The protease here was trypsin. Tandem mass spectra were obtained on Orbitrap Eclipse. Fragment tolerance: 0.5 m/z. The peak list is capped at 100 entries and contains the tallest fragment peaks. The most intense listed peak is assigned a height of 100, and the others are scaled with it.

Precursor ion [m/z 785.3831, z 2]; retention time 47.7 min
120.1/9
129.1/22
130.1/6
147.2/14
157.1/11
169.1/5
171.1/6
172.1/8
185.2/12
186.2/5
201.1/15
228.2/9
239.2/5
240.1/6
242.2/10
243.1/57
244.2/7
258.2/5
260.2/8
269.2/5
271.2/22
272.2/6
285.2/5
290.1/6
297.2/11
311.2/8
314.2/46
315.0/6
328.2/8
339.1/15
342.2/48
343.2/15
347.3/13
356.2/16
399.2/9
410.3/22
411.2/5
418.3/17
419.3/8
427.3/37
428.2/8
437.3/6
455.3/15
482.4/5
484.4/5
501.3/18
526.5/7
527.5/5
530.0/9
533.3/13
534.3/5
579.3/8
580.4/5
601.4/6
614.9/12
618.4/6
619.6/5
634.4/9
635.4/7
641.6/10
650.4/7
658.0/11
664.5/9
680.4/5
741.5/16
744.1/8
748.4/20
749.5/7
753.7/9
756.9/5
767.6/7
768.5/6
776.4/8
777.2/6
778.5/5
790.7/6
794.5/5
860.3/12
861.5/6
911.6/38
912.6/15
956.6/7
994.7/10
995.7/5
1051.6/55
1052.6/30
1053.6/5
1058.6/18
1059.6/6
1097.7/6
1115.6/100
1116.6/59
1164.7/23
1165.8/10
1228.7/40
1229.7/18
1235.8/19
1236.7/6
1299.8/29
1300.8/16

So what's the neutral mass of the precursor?
Result 1568.752 Da; calc: (m/z − 1.00728) × 2.

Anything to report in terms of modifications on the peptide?
Yes: oxidation on M8.

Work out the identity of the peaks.
mz,ion
147.2,y1 +K
260.2,y2 +I
347.3,y3 +S
418.3,y4 +A
533.3,y5 +D
634.4,y6 +T
748.4,y7 +N
911.6,y8 +Y
1058.6,y9 +M[Oxidation]
530.0,y9 2+
1115.6,y10 +G
1228.7,y11 +L
614.9,y11 2+
1299.8,y12 +A
650.4,y12 2+
756.9,y15 2+ +GGV
172.1,b3 +GGG
271.2,b4 +V
342.2,b5 +A
455.3,b6 +L
242.2,y2-H2O
1097.7,y10-H2O
437.3,b6-H2O
314.2,a5
427.3,a6
484.4,a7
794.5,a9
534.3,y5 isotope
749.5,y7 isotope
912.6,y8 isotope
1059.6,y9 isotope
1116.6,y10 isotope
1229.7,y11 isotope
1300.8,y12 isotope

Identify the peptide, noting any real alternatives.
GGGVALGM[Oxidation]YNTDASIK
Est. probability: 99%

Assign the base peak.
Identity of m/z 1115.6: y10 - the last 10 residues (GMYNTDASIK), charge 1+.

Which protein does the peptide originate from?
isocitrate dehydrogenase (NADP(+)) (TGME49_266760, A0A125YV86), residues 352 to 367.

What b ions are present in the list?
b3, b4, b5 and b6.